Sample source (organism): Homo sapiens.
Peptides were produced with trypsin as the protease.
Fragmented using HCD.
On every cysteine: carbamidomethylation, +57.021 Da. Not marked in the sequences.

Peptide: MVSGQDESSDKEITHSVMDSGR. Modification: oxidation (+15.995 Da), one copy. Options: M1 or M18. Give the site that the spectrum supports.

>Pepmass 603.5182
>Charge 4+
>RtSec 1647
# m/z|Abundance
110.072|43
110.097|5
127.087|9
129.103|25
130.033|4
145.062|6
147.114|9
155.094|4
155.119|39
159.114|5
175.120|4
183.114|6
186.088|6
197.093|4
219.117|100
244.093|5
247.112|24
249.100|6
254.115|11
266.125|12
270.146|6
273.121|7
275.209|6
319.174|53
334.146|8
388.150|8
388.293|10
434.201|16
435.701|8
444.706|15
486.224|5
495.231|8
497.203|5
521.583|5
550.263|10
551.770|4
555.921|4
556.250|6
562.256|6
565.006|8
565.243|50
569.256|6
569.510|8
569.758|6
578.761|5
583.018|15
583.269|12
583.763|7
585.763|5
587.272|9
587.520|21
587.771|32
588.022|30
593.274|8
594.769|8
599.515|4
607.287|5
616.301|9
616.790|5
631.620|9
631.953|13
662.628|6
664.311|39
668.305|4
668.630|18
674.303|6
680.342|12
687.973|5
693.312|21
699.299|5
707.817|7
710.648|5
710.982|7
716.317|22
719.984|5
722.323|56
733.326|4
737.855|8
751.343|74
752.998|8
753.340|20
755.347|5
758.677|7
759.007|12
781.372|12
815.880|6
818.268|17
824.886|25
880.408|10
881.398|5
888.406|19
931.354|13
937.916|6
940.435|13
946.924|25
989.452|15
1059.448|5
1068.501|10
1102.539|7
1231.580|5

The location is M1: M(ox)VSGQDESSDKEITHSVMDSGR. The ions y5 at 565.243, y20 3+ at 722.323 and y7 at 751.343 fit M1 and not M18.

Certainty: 99%
Peak identities:
  110.072 immonium H
  145.062 int(SG)
  175.120 y1
  183.114 b2-CH4SO
  186.088 int(GQ)
  219.117 a2
  244.093 int(QD)
  247.112 b2
  270.146 b3-CH4SO
  273.121 int(SGQ)
  319.174 y3
  334.146 b3
  388.150 int(SGQD)
  434.201 y4
  435.701 y8-H2O 2+
  444.706 y8 2+
  486.224 y9-H2O 2+
  495.231 y9 2+
  550.263 y15 3+
  551.770 y10 2+
  565.243 y5
  587.520 precursor-CH4SO 4+
  587.771 precursor-CH4SO 4+ 13C
  588.022 precursor-CH4SO 4+ 13C2
  593.274 y16 3+
  607.287 y11-H2O 2+
  631.620 y17 3+
  631.953 y17 3+ 13C
  664.311 y6
  674.303 y18 3+
  680.342 y12 2+
  693.312 y19 3+
  699.299 b7-CH4SO
  722.323 y20 3+
  733.326 y7-H2O
  737.855 y13 2+
  751.343 y7
  755.347 y21 3+
  781.372 y14 2+
  815.880 y15-H2O 2+
  824.886 y15 2+
  880.408 y16-H2O 2+
  888.406 y8
  937.916 y17-H2O 2+
  946.924 y17 2+
  989.452 y9
  1102.539 y10
  1231.580 y11